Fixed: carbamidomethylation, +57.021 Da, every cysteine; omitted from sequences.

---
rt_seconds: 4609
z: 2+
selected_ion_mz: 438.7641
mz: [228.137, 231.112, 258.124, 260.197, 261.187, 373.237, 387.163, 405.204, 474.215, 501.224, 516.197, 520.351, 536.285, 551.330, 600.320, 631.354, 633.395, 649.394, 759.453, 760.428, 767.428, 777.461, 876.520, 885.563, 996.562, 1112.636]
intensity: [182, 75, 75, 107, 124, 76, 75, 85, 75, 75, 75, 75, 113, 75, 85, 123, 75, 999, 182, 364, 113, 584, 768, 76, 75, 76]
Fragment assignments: 260.197 -> y2 +LK, 520.351 -> y4 +FL, 649.394 -> y5 +E, 777.461 -> y6 +Q, 228.137 -> b2 +VQ, 759.453 -> y6-H2O, 760.428 -> y6-NH3, 876.520 -> p
Likeliest peptide: VQEFLLK
Confidence in the match: 0.95
Could also be: none close
Mods: none | Elemental formula: C42H69N9O11 | Matched intensity: 68% | Backbone bonds with an ion: 4 of 6 | Measured neutral mass: 875.514 Da

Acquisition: Species of origin: Xenopus laevis. Sample conditions: material: chromatin immunoprecipitate from sperm nuclei replicated in egg extract; extract: formaldehyde cross-linked chromatin immunoprecipitation, in-gel tryptic digest. Digest: trypsin. Run on TripleTOF 4600.